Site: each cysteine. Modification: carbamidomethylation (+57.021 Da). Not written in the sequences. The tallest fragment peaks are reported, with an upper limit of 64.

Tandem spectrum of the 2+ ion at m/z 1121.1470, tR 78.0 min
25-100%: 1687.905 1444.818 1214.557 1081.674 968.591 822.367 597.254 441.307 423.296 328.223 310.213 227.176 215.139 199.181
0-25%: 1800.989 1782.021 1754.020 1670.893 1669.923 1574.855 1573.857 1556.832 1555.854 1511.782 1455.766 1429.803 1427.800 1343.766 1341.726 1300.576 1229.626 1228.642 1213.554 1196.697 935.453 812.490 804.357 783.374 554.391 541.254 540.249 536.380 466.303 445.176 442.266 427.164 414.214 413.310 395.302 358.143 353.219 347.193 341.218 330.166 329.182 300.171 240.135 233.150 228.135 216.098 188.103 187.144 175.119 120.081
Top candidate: IITLINETFDLRPAAIINTL
How sure: near certain, 99%
Not ruled out: none close
Modified residues: none
Molecular formula: C103H173N25O30
Theoretical neutral mass: 2240.2780 Da
Error: +0.6 ppm
Bond coverage: 14 of 19
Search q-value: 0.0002
Species: Dehalobacter restrictus
Specificity: one end was not made by the enzyme
Fragment matches:
120.08	imm F
188.10	internal-NT-28
199.18	a2
215.14	y2-18
216.10	internal-NT
227.18	b2
228.14	internal-IN
233.15	y2
240.14	internal-PAA
310.21	b3-18
328.22	b3
329.18	y3-18
330.17	y3-17
341.22	internal-LIN
347.19	y3
353.22	internal-PAAI
413.31	a4
423.30	b4-18
441.31	b4
442.27	y4-18
466.30	internal-PAAII
536.38	b5-18
554.39	b5
812.49	y8
968.59	y9
1081.67	y10
1196.70	y11
1343.77	y12
1427.80	y13-17
1429.80	b12
1444.82	y13
1555.85	y14-18
1556.83	y14-17
1573.86	y14
1574.86	y14 isotope
1687.91	y15
1754.02	a16
1782.02	b16
1800.99	y16

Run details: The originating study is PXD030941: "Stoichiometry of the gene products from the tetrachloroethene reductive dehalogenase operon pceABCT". Organism: Dehalobacter restrictus. Sonication lysis, ultracentrifugation into soluble and membrane fractions, RapiGest, reduction/alkylation, Trypsin/LysC digestion, C18 stage tip; nanoLC C18 150 min gradient on Orbitrap Exploris 480, DDA top10 HCD. Cleavage enzyme: trypsin. These are HCD spectra acquired on Orbitrap Exploris 480.